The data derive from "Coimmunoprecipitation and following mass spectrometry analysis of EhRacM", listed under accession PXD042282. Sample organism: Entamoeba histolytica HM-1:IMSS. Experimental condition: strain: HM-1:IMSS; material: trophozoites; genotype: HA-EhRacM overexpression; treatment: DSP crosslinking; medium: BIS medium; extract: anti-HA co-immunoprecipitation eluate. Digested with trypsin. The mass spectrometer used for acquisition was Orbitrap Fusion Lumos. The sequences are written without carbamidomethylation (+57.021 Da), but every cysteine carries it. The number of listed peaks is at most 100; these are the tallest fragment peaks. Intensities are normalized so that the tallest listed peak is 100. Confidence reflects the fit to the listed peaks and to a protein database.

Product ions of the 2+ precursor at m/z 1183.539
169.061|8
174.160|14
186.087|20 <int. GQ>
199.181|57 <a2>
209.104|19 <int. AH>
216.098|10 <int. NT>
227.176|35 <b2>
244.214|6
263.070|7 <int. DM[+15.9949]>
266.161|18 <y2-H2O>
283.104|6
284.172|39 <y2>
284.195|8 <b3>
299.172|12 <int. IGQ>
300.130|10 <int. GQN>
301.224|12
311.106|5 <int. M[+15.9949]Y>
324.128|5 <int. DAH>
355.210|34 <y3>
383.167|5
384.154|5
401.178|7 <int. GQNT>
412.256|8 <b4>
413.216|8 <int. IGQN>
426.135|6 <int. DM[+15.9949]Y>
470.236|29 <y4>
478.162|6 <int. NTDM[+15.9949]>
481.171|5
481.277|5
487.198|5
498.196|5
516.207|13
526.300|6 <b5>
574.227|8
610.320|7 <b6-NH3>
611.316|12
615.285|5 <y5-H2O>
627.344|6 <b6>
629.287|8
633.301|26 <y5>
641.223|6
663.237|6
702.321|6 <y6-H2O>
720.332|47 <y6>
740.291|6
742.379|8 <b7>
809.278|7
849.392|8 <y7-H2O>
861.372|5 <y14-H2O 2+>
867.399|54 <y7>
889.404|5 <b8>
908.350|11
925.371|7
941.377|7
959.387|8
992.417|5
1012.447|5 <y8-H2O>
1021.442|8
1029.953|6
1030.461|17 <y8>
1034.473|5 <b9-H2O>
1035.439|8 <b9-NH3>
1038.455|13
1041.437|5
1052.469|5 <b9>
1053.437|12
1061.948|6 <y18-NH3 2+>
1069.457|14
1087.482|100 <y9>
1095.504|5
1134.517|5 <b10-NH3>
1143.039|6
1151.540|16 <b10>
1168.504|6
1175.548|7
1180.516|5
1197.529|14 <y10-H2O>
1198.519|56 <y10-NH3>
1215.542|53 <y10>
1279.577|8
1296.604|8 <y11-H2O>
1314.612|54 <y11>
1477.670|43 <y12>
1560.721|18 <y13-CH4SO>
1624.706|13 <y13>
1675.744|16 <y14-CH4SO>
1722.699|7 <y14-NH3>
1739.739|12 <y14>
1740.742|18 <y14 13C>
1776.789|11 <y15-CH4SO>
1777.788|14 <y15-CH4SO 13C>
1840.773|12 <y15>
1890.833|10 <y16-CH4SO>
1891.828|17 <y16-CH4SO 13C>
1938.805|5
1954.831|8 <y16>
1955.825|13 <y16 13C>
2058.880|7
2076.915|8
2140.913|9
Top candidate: IIGQNTDM[+15.9949]YVQGYFSYDAHK
Reliability: 99%
Matched intensity: 78%
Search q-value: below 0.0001
Protein: pyruvate dehydrogenase (NADP(+)) (EHI_051060, C4LTX6)
Protein positions: 435-454
Observed mass: 2365.063 Da